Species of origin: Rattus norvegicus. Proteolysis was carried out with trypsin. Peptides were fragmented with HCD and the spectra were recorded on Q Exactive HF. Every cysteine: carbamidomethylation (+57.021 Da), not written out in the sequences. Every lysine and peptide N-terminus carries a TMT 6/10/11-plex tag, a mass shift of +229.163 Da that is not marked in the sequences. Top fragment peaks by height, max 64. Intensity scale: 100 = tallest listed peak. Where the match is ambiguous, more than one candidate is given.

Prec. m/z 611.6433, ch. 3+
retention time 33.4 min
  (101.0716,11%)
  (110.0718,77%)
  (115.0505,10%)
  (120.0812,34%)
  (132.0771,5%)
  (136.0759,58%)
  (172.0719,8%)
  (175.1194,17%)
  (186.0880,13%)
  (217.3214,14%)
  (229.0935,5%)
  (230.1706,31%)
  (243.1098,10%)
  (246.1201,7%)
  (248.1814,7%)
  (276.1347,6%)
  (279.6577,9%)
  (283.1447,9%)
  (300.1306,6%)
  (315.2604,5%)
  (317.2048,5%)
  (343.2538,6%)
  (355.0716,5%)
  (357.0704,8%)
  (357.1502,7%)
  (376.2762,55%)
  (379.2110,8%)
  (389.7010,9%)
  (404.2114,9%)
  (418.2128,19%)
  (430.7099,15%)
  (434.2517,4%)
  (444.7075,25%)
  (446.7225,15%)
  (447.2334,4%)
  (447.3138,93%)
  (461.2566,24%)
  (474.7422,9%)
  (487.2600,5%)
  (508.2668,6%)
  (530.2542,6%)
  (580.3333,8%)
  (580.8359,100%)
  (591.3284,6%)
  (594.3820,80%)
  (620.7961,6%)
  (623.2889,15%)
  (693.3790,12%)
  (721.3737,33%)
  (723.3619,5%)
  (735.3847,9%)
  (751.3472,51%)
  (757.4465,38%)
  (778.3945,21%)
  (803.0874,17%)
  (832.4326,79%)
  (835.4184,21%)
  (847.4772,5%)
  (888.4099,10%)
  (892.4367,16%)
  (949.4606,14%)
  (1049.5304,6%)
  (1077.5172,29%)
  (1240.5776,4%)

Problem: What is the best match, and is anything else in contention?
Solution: YN[Deamidated]DQHIPGSPFTAR, 98%

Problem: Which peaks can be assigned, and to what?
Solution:
175.1194: y1
591.3284: y5
735.3847: y7
832.4326: y8
508.2668: b2
623.2889: b3
751.3472: b4
888.4099: b5
444.7075: b5++
379.2110: internal QHI
101.0716: Q immonium
110.0718: H immonium
120.0812: F immonium
136.0759: Y immonium
230.1706: whole tag

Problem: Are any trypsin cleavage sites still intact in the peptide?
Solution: There are none.

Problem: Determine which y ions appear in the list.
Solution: y1, y5, y7 and y8.

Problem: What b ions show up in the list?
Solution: b2, b3, b4 and b5.

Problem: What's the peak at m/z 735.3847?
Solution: The signal at m/z 735.3847 corresponds to y7, namely the last 7 residues (GSPFTAR), charge 1+.